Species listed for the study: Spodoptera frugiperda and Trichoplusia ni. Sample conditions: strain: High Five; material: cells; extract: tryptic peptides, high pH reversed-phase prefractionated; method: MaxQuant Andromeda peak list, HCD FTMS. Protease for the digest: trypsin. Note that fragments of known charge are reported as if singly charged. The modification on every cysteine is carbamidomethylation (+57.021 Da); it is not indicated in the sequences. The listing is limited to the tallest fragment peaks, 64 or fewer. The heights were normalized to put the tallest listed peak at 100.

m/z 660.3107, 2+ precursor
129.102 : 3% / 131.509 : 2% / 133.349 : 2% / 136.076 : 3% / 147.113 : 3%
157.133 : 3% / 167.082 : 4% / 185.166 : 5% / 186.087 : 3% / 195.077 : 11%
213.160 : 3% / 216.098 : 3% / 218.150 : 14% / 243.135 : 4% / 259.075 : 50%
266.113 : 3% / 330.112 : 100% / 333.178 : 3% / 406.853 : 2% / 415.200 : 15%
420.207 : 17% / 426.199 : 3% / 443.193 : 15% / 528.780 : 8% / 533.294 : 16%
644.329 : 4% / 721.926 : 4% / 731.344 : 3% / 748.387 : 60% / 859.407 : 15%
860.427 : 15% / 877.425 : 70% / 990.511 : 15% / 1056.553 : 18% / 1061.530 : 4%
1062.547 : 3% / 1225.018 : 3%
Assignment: [Gln->pyro-Glu]-QM[Oxidation]ALESQLSDAK, probability 99%
Modified residues: cyclisation to pyroglutamate on the N-terminus and oxidation on M2
Calculated mass: 1318.6075 Da
Explained intensity: 83%
Bond coverage: 9 of 11
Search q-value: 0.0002
Order not shown by the fragments: Q1-M2, S6-Q7
Assigned peaks:
129.102  y1-H2O
147.113  y1
195.077  b2-CH4SO
216.098  internal SQ
218.150  y2
243.135  internal LE
259.075  b2
266.113  b3-CH4SO
330.112  b3
333.178  y3
415.200  a4
420.207  y4
443.193  b4
533.294  y5
644.329  y6-NH3
748.387  y7
859.407  y8-H2O
877.425  y8
990.511  y9